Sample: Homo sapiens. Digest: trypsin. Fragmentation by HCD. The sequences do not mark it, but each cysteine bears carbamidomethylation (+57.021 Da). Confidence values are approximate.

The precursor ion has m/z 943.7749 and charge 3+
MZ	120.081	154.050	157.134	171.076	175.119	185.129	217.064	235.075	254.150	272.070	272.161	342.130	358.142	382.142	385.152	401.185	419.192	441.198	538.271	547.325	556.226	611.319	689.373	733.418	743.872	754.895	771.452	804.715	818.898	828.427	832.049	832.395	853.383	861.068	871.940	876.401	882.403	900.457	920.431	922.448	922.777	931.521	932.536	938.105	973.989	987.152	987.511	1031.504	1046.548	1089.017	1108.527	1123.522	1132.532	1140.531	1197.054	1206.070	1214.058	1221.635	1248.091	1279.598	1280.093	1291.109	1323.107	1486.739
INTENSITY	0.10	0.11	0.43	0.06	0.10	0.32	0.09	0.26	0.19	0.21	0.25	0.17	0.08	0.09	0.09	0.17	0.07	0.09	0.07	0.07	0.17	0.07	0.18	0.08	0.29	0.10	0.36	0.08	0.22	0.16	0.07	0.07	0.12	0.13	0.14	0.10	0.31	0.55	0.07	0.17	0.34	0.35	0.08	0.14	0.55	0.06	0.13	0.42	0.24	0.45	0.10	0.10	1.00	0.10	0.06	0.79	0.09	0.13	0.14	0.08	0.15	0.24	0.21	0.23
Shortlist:
1. ALSM(+15.99)FSDDFGSFMRPHSEPLAFPAR (99%)
Chemical formula: C127H185N33O37S2
Monoisotopic mass: 2828.3051 Da
Share of listed intensity explained: 70%
Protein match: Heat shock protein beta-7 (HSPB7, Q9UBY9)
Position in protein: 44-68
Order not shown by the fragments: A1-L2, H16-E18, P19-A24
Labelled peaks:
* 120.081 = imm F
* 157.134 = a2
* 175.119 = y1
* 185.129 = b2
* 217.064 = internal SM(+15.99)-H2O
* 235.075 = internal SM(+15.99)
* 254.150 = b3-H2O
* 272.161 = b3
* 382.142 = internal SM(+15.99)F
* 401.185 = b4-H2O
* 419.192 = b4
* 611.319 = y11^2+
* 689.373 = y12^2+
* 754.895 = y13^2+
* 771.452 = y7
* 828.427 = y14^2+
* 853.383 = b15^2+
* 871.940 = y15^2+
* 882.403 = y23^3+
* 900.457 = y16^2+
* 922.448 = p-CH4SO^3+
* 922.777 = p-CH4SO^3+ M+1
* 938.105 = p-NH3^3+
* 973.989 = y17^2+
* 1031.504 = y18^2+
* 1089.017 = y19^2+
* 1123.522 = y20-H2O^2+
* 1132.532 = y20^2+
* 1197.054 = y21-H2O^2+
* 1206.070 = y21^2+
* 1221.635 = y11
* 1279.598 = y22^2+
* 1280.093 = y22^2+ M+1
* 1291.109 = y23-CH4SO^2+
* 1323.107 = y23^2+